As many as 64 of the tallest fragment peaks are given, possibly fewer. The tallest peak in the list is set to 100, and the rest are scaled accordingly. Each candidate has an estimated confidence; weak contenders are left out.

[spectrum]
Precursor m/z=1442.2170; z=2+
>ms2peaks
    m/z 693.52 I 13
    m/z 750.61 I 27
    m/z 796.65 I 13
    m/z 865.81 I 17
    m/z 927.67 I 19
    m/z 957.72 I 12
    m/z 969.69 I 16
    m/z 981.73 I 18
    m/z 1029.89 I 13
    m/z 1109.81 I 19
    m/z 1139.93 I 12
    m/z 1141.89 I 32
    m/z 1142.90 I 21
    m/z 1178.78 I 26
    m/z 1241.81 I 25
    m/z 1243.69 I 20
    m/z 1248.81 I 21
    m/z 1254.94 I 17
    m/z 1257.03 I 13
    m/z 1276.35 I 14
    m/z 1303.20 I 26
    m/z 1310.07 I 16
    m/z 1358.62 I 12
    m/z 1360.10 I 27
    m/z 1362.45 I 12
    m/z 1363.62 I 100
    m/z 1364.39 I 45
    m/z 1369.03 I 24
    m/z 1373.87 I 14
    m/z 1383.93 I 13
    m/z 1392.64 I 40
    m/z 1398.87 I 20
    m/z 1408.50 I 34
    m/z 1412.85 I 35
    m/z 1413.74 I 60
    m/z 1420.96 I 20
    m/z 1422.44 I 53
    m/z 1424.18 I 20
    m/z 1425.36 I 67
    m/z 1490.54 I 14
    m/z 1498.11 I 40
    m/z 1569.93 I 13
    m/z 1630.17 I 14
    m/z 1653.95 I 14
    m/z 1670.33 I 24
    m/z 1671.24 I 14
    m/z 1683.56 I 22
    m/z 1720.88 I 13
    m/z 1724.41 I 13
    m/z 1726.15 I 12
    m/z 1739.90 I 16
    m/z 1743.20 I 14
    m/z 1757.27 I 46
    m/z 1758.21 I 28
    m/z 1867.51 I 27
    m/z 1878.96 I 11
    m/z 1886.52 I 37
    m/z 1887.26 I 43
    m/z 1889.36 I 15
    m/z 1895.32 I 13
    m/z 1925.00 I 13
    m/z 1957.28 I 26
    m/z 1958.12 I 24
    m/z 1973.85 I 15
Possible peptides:
  SAPGSSDLVLAESTANEILYDYILEGR (prob. 90%)
Formula: C126H199N31O46
Mass error: +0.3 ppm
Intensity explained: 36%
Cleavages seen: 10 of 26
Measured neutral mass: 2882.419 Da
Residues the ladder does not order: S1-A2, P3-L10, A11-E12, T14-A15, L19-Y20, Y22-R27
Fragment matches: y6 (750.61) | y7 (865.81) | y9 (1141.89) | y10 (1254.94) | y11 (1383.93) | y12 (1498.11) | y14 (1670.33) | y15 (1757.27) | y17 (1957.28) | y25²⁺ (1363.62) | b10 (927.67) | b17 (1630.17) | b18 (1743.20) | b9-H2O (796.65) | b12-H2O (1109.81) | b15-H2O (1369.03) | b18-NH3 (1726.15) | y9 isotope (1142.90) | y14 isotope (1671.24) | y15 isotope (1758.21) | y17 isotope (1958.12)

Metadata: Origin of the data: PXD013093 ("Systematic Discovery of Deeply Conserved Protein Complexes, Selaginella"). Sample source (organism): Selaginella moellendorffii. Conditions of this sample: run type: fraction series; material: green tissue; extract: native protein extract, size exclusion chromatography; fraction: SEC fraction 05. The protein sample was treated with trypsin for digestion. The mass spectrometer was Orbitrap Fusion Lumos. Expect fragment mass errors of up to 0.5 m/z.